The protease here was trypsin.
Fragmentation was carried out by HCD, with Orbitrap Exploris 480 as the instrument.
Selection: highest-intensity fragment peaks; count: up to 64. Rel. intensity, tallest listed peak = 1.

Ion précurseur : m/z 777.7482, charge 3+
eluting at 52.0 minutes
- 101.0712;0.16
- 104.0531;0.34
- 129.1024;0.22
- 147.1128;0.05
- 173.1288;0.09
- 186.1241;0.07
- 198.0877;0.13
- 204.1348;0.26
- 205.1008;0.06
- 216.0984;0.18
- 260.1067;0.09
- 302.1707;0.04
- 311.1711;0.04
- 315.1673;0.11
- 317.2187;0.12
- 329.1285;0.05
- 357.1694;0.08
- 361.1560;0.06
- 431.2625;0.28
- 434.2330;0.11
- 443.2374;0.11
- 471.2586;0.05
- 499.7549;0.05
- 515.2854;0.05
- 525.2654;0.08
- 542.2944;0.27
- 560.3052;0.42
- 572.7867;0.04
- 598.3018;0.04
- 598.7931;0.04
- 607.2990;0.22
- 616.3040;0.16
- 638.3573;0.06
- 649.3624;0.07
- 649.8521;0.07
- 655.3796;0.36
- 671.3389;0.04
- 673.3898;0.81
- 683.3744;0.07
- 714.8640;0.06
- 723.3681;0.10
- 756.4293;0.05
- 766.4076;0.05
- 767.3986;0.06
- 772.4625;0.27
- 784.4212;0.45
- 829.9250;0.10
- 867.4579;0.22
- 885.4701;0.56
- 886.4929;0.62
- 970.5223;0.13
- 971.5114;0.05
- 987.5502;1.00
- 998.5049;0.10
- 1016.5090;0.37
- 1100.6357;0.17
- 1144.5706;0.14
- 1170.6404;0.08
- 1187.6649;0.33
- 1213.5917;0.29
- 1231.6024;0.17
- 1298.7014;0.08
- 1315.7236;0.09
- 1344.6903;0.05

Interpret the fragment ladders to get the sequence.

The neutral mass calculated from the precursor m/z 777.7482 and charge 3+ is 2330.223 Da.

y-ion ladder, read starting at the C-terminus, from H2O plus a proton (19.018):
y1 147.1128: +128.0950 = K
y2 204.1348: +57.0220 = G
y3 317.2187: +113.0839 = L/I
y4 431.2625: +114.0438 = N
y5 560.3052: +129.0427 = E
y6 673.3898: +113.0846 = L/I
y7 772.4625: +99.0727 = V
y8 886.4929: +114.0304 = N
y9 987.5502: +101.0573 = T
y10 1100.6357: +113.0855 = L/I
y11 1187.6649: +87.0292 = S
y12 1315.7236: +128.0587 = Q
Last y ion to whole peptide (MH+): 1015.51 = residues left unassigned

b series, N-terminal end first, starting from the mass of a proton (1.007):
b(n) 471.2586: +470.2513 = residues left unassigned
b(n) 542.2944: +71.0358 = A
b(n) 655.3796: +113.0852 = L/I
b(n) 784.4212: +129.0416 = E
b(n) 885.4701: +101.0489 = T
b(n) 1016.5090: +131.0389 = M
b(n) 1144.5706: +128.0616 = Q
b(n) 1231.6024: +87.0318 = S
b(n) 1344.6903: +113.0879 = L/I

Combined: [gap 470.2513]ALETMQSLTNVLENLGK. These steps give only the mass of each gap. Each L may be isoleucine.

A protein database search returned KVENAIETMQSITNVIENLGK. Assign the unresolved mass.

KVEN weighs 470.249, for the gap of 470.2513.
The peptide's calculated mass is 2330.215 Da.

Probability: 0.99
Ions assigned:
y9	987.55
y6	673.39
y8	886.49
b8	885.47
b7	784.42
y5	560.31
b9	1016.51
b6	655.38
M immonium	104.05
y11	1187.66
b11-H2O	1213.59
y4	431.26
y7	772.46
b5	542.29
y2	204.13
y1-H2O	129.10
b11-H2O++	607.30
b8-H2O	867.46
int. QS	216.10
y10	1100.64
b11	1231.60
b11++	616.30
Q immonium	101.07
b10	1144.57
int. QS-H2O	198.09
y9-NH3	970.52
y3	317.22
b8++	443.24
b8-H2O++	434.23
int. TNV	315.17
b15++	829.93
b13++	723.37
b9-H2O	998.50
y12	1315.72
int. MQ	260.11
y11-NH3	1170.64
b5-NH3	525.27
y12-NH3	1298.70
y2-H2O	186.12
y12-H2O++	649.36
y12-NH3++	649.85
b7-NH3	767.40
b6-NH3	638.36
int. TMQ	361.16
b13-NH3++	714.86
y1	147.11
a7	756.43
b7-H2O	766.41
b9-H2O++	499.75
b4	471.26
b12	1344.69
b10++	572.79
int. SIT	302.17